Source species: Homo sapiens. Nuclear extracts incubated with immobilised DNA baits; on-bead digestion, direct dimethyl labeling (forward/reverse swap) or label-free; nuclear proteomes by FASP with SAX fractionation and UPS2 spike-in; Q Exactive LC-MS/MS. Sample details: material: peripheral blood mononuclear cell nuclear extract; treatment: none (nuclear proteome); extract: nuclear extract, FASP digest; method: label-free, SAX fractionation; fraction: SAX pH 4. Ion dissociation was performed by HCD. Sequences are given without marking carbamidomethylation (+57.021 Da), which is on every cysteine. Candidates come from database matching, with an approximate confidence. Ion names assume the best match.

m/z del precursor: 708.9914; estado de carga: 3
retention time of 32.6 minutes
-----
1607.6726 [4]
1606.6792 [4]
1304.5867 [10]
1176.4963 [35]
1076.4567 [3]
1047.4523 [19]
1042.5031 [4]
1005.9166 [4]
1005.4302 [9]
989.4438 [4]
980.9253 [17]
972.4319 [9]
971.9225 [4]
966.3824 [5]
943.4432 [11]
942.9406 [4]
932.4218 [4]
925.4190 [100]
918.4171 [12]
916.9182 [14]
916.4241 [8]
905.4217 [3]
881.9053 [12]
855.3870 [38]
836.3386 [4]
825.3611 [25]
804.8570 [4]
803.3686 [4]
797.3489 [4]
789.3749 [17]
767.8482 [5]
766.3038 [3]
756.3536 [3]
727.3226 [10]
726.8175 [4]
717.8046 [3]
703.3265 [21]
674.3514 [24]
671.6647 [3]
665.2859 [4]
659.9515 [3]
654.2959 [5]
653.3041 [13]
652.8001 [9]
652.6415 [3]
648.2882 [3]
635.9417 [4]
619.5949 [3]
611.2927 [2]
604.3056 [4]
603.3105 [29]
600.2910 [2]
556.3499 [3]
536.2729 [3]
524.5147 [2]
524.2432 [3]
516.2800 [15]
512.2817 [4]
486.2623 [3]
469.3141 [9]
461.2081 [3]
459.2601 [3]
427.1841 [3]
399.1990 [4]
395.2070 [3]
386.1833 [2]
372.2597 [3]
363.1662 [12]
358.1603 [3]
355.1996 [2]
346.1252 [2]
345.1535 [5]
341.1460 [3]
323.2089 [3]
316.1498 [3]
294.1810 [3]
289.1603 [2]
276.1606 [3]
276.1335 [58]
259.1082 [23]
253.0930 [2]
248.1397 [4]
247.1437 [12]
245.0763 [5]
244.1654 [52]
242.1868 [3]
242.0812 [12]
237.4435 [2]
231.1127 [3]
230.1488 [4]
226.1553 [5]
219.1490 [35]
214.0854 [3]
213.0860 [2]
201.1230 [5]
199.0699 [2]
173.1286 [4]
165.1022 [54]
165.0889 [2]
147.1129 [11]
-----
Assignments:
  147.11 y1
  173.13 internal-SL-28
  201.12 internal-SL
  226.16 y2-18
  230.15 internal-TK
  244.17 y2
  245.08 internal-DE
  248.14 a2
  259.11 b2-17
  276.13 b2
  316.15 internal-SLD
  345.15 b3-18
  346.13 internal-DET
  355.20 y3-17
  358.16 internal-LDE
  363.17 b3
  386.18 y8-18^2+
  459.26 y4
  516.28 y5
  603.31 y6
  652.80 y12^2+
  653.30 y12^2+ M+1
  674.35 y7
  703.33 y13^2+
  717.80 b12-17^2+
  767.85 y14^2+
  789.37 y8
  803.37 b7-18
  825.36 y15^2+
  881.91 y16^2+
  916.42 y17-18^2+
  916.92 y17-17^2+
  918.42 y9
  925.42 y17^2+
  980.93 b18-18^2+
  989.44 y18^2+
  1047.45 y10
  1176.50 y11
  1304.59 y12
Plausible peptides:
1) FQSLDETKEEEDASGSQPK (confidence 99%)
PTMs: none | Monoisotopic mass: 2123.9495 Da | Error: +1.4 ppm | Intensity explained: 63% | Bond coverage: 17 of 18 | Source protein: Origin recognition complex subunit 3 (ORC3, Q9UBD5) | Protein positions: 501-519 | Species: Homo sapiens | Order not fixed by the main ion series: S16-Q17